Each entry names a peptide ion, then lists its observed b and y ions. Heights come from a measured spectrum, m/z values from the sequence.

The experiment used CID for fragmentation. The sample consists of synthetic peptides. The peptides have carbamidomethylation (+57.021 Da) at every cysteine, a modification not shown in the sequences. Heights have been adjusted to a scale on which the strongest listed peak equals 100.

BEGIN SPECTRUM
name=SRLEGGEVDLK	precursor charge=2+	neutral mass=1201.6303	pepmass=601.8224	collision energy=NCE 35
| Ion m/z | intensity [%] | assignment |
| :-: | :-: | :-: |
| 244.140 | 4 | b2 |
| 260.197 | 4 | y2 |
| 272.148 | 3 | b5^2+ |
| 302.171 | 2 | y5^2+ |
| 330.682 | 63 | y6^2+ |
| 357.224 | 71 | b3 |
| 359.193 | 49 | y7^2+ |
| 365.180 | 1 | b7^2+ |
| 375.224 | 100 | y3 |
| 414.714 | 5 | b8^2+ |
| 423.714 | 6 | y8^2+ |
| 472.228 | 5 | b9^2+ |
| 474.292 | 36 | y4 |
| 480.256 | 19 | y9^2+ |
| 486.267 | 5 | b4 |
| 528.770 | 7 | b10^2+ |
| 543.289 | 10 | b5 |
| 558.306 | 10 | y10^2+ |
| 660.356 | 3 | y6 |
| 717.378 | 54 | y7 |
| 729.353 | 16 | b7 |
| 828.421 | 64 | b8 |
| 846.420 | 18 | y8 |
| 943.448 | 5 | b9 |
| 959.504 | 7 | y9 |
| 1056.532 | 59 | b10 |
END SPECTRUM

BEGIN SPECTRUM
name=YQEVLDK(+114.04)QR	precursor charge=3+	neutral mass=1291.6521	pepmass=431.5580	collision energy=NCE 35
| Ion m/z | intensity [%] | assignment |
| :-: | :-: | :-: |
| 175.119 | 22 | y1 |
| 273.161 | 49 | y3^2+ |
| 292.129 | 58 | b2 |
| 303.178 | 59 | y2 |
| 330.675 | 42 | y4^2+ |
| 387.217 | 100 | y5^2+ |
| 421.172 | 18 | b3 |
| 436.751 | 2 | y6^2+ |
| 495.748 | 6 | b7^2+ |
| 501.272 | 66 | y7^2+ |
| 520.240 | 55 | b4 |
| 545.315 | 35 | y3 |
| 559.777 | 3 | b8^2+ |
| 565.302 | 38 | y8^2+ |
| 633.324 | 15 | b5 |
| 660.342 | 47 | y4 |
| 748.351 | 15 | b6 |
| 773.426 | 11 | y5 |
| 872.495 | 1 | y6 |
END SPECTRUM

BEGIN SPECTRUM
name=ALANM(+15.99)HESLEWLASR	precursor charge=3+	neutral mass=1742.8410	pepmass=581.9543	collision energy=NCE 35
| Ion m/z | intensity [%] | assignment |
| :-: | :-: | :-: |
| 175.119 | 1 | y1 |
| 185.128 | 5 | b2 |
| 256.166 | 2 | b3 |
| 262.151 | 7 | y2 |
| 316.679 | 7 | y5^2+ |
| 333.188 | 37 | y3 |
| 370.208 | 1 | b4 |
| 381.201 | 2 | y6^2+ |
| 392.176 | 2 | b7^2+ |
| 435.692 | 4 | b8^2+ |
| 437.743 | 1 | y7^2+ |
| 446.272 | 25 | y4 |
| 492.234 | 8 | b9^2+ |
| 517.244 | 1 | b5 |
| 556.756 | 36 | b10^2+ |
| 614.309 | 6 | y10^2+ |
| 632.352 | 32 | y5 |
| 649.795 | 41 | b11^2+ |
| 687.827 | 2 | y11^2+ |
| 706.337 | 19 | b12^2+ |
| 741.856 | 10 | b13^2+ |
| 744.849 | 17 | y12^2+ |
| 761.394 | 12 | y6 |
| 780.367 | 100 | y13^2+ |
| 785.372 | 3 | b14^2+ |
| 870.377 | 4 | b8 |
| 874.478 | 3 | y7 |
| 961.510 | 1 | y8 |
| 983.461 | 3 | b9 |
| 1112.504 | 7 | b10 |
END SPECTRUM

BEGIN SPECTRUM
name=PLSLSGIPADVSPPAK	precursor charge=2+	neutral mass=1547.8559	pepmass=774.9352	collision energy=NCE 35
| Ion m/z | intensity [%] | assignment |
| :-: | :-: | :-: |
| 298.176 | 3 | b3 |
| 411.260 | 3 | b4 |
| 412.255 | 8 | y4 |
| 441.240 | 1 | y9^2+ |
| 498.292 | 3 | b5 |
| 499.287 | 6 | y5 |
| 526.293 | 1 | y11^2+ |
| 555.314 | 6 | b6 |
| 598.356 | 5 | y6 |
| 626.351 | 1 | y13^2+ |
| 668.398 | 30 | b7 |
| 669.867 | 7 | y14^2+ |
| 713.383 | 3 | y7 |
| 726.409 | 3 | y15^2+ |
| 765.451 | 18 | b8 |
| 784.420 | 2 | y8 |
| 836.488 | 2 | b9 |
| 881.473 | 100 | y9 |
| 951.515 | 3 | b10 |
| 994.557 | 6 | y10 |
| 1050.583 | 4 | b11 |
| 1051.578 | 18 | y11 |
| 1137.615 | 9 | b12 |
| 1138.610 | 20 | y12 |
| 1251.694 | 3 | y13 |
| 1338.726 | 6 | y14 |
| 1402.758 | 1 | b15 |
END SPECTRUM

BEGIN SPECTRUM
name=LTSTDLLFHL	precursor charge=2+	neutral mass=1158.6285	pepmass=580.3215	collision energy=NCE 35
| Ion m/z | intensity [%] | assignment |
| :-: | :-: | :-: |
| 215.139 | 27 | b2 |
| 269.161 | 10 | y2 |
| 302.171 | 4 | b3 |
| 403.219 | 3 | b4 |
| 416.229 | 30 | y3 |
| 429.740 | 3 | y7^2+ |
| 473.256 | 4 | y8^2+ |
| 514.774 | 61 | b9^2+ |
| 518.246 | 12 | b5 |
| 523.779 | 43 | y9^2+ |
| 529.313 | 38 | y4 |
| 631.330 | 8 | b6 |
| 642.397 | 17 | y5 |
| 744.414 | 10 | b7 |
| 757.424 | 13 | y6 |
| 858.472 | 17 | y7 |
| 891.482 | 4 | b8 |
| 945.504 | 100 | y8 |
| 1028.541 | 10 | b9 |
| 1046.552 | 8 | y9 |
END SPECTRUM

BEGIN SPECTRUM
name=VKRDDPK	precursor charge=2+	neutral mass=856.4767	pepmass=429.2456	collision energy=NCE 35
| Ion m/z | intensity [%] | assignment |
| :-: | :-: | :-: |
| 228.171 | 70 | b2 |
| 315.664 | 3 | y5^2+ |
| 359.193 | 11 | y3 |
| 384.272 | 3 | b3 |
| 474.219 | 11 | y4 |
| 499.299 | 3 | b4 |
| 630.321 | 100 | y5 |
END SPECTRUM

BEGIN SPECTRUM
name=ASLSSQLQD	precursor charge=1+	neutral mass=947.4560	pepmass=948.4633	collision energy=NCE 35
| Ion m/z | intensity [%] | assignment |
| :-: | :-: | :-: |
| 359.193 | 3 | b4 |
| 375.187 | 7 | y3 |
| 503.246 | 12 | y4 |
| 574.283 | 28 | b6 |
| 590.278 | 22 | y5 |
| 677.310 | 20 | y6 |
| 687.367 | 86 | b7 |
| 790.394 | 17 | y7 |
| 815.426 | 100 | b8 |
| 877.426 | 4 | y8 |
END SPECTRUM

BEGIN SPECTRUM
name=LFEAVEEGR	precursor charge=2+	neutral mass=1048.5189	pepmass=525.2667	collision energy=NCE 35
| Ion m/z | intensity [%] | assignment |
| :-: | :-: | :-: |
| 175.119 | 2 | y1 |
| 232.140 | 6 | y2 |
| 261.160 | 36 | b2 |
| 295.151 | 2 | y5^2+ |
| 361.183 | 14 | y3 |
| 390.202 | 16 | b3 |
| 395.190 | 6 | y7^2+ |
| 461.239 | 22 | b4 |
| 468.725 | 8 | y8^2+ |
| 490.226 | 47 | y4 |
| 560.308 | 20 | b5 |
| 589.294 | 38 | y5 |
| 660.331 | 39 | y6 |
| 689.350 | 7 | b6 |
| 789.374 | 100 | y7 |
| 818.393 | 5 | b7 |
| 875.415 | 3 | b8 |
| 936.442 | 5 | y8 |
END SPECTRUM

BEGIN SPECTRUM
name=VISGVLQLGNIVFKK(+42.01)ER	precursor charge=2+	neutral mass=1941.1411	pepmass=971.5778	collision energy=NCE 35
| Ion m/z | intensity [%] | assignment |
| :-: | :-: | :-: |
| 304.162 | 2 | y2 |
| 357.213 | 5 | b4 |
| 456.282 | 10 | b5 |
| 474.267 | 14 | y3 |
| 538.317 | 2 | y8^2+ |
| 566.827 | 4 | y9^2+ |
| 569.366 | 6 | b6 |
| 602.362 | 15 | y4 |
| 623.369 | 2 | y10^2+ |
| 687.399 | 5 | y11^2+ |
| 697.424 | 12 | b7 |
| 734.948 | 2 | b14^2+ |
| 743.941 | 18 | y12^2+ |
| 749.430 | 36 | y5 |
| 793.475 | 5 | y13^2+ |
| 810.508 | 9 | b8 |
| 820.001 | 2 | b15^2+ |
| 821.986 | 16 | y14^2+ |
| 848.499 | 33 | y6 |
| 865.502 | 49 | y15^2+ |
| 867.530 | 4 | b9 |
| 884.522 | 2 | b16^2+ |
| 922.044 | 6 | y16^2+ |
| 961.583 | 24 | y7 |
| 981.573 | 3 | b10 |
| 1075.626 | 16 | y8 |
| 1094.657 | 13 | b11 |
| 1132.647 | 100 | y9 |
| 1193.725 | 5 | b12 |
| 1245.731 | 58 | y10 |
| 1340.794 | 4 | b13 |
| 1373.790 | 38 | y11 |
| 1486.874 | 25 | y12 |
| 1585.942 | 1 | y13 |
| 1638.994 | 4 | b15 |
| 1642.964 | 1 | y14 |
| 1729.996 | 3 | y15 |
| 1768.037 | 7 | b16 |
END SPECTRUM